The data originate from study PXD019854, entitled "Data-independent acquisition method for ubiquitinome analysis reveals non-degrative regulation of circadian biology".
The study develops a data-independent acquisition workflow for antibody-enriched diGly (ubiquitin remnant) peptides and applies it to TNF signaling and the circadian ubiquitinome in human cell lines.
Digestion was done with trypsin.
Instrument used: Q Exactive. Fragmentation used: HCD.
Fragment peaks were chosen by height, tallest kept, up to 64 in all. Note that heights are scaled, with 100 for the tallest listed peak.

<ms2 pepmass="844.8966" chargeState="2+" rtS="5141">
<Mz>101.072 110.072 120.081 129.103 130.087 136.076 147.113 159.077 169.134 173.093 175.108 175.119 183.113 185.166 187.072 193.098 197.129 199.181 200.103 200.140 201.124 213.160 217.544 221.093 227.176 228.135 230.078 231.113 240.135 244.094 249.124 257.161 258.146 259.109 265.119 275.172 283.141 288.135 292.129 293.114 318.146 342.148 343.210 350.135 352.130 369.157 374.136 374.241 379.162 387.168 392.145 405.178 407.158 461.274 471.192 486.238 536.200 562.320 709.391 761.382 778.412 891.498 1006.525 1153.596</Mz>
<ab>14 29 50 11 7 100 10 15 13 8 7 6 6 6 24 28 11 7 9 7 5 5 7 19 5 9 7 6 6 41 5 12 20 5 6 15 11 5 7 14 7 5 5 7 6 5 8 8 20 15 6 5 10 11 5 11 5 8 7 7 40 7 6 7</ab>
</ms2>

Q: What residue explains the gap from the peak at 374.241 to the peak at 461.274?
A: It works out to 87.033, which fits serine (S) (residue mass 87.032).

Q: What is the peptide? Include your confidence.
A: DAGYEFDICLTSVQK (prob. 0.99)

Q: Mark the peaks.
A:
imm(Q): 101.072
imm(F): 120.081
y1-18: 129.103
y1-17: 130.087
imm(Y): 136.076
y1: 147.113
a2: 159.077
b2: 187.072
internal GY-28: 193.098
internal VQ-28: 200.140
internal GY: 221.093
internal VQ: 228.135
b3: 244.094
y2-18: 257.161
y2-17: 258.146
internal YE-28: 265.119
y2: 275.172
internal AGY: 292.129
internal YE: 293.114
internal GYE: 350.135
internal EFD-18: 374.136
y3: 374.241
a4: 379.162
internal EFD: 392.145
internal CLTS: 405.178
b4: 407.158
y4: 461.274
b5: 536.200
y5: 562.320
y7-17: 761.382
y7: 778.412
y8: 891.498
y9: 1006.525
y10: 1153.596